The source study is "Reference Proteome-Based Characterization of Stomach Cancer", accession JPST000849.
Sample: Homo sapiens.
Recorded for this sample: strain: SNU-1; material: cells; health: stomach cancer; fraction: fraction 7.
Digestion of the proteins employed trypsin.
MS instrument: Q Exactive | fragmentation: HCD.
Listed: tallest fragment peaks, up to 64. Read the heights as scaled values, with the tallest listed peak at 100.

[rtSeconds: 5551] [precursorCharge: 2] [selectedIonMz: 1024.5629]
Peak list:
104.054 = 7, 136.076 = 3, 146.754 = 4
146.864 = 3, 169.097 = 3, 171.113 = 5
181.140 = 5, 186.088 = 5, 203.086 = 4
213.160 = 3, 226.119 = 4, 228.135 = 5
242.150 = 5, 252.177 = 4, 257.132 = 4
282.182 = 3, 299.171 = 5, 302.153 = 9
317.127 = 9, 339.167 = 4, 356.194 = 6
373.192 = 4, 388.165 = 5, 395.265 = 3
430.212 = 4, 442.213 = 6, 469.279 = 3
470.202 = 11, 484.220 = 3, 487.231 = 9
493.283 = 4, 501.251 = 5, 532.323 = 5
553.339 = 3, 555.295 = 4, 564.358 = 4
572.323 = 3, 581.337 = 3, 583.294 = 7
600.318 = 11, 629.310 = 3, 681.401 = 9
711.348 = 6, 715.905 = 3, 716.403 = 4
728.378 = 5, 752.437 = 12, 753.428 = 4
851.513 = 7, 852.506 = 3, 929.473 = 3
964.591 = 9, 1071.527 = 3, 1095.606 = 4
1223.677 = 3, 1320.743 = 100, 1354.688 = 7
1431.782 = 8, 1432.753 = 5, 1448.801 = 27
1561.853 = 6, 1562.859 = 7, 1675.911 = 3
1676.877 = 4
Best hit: VAMANIQPQMLVAGATSIAR[Label:13C(6)]
Match confidence: 0.99
Alternative assignments: none close
Mods: a heavy SILAC label on R20
Chemical formula: C81[13C]6H152N26O26S2
Theoretical neutral mass: 2047.1014 Da
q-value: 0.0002
Protein: Vinculin (VCL, P18206)
Observed mass: 2047.111 Da
Residues whose order the peaks leave open: V1-A2, P8-M10, G14-A15, T16-I18
Marked peaks: [(104.05, "imm. M"), (171.11, "b2"), (181.14, "y1"), (186.09, "internal AN"), (203.09, "internal AM"), (213.16, "internal LV"), (226.12, "internal QP"), (228.14, "internal NI"), (242.15, "internal IQ"), (252.18, "y2"), (299.17, "internal ANI"), (302.15, "b3"), (317.13, "internal MAN"), (356.19, "internal NIQ"), (373.19, "b4"), (388.17, "internal AMAN"), (430.21, "internal MANI"), (487.23, "b5"), (553.34, "y5"), (572.32, "a6"), (583.29, "b6-17"), (600.32, "b6"), (681.40, "y7"), (711.35, "b7-17"), (715.91, "y14-18^2+"), (716.40, "y14-18^2+ M+1"), (728.38, "b7"), (752.44, "y8"), (851.51, "y9"), (964.59, "y10"), (1320.74, "y13"), (1431.78, "y14-17"), (1448.80, "y14")]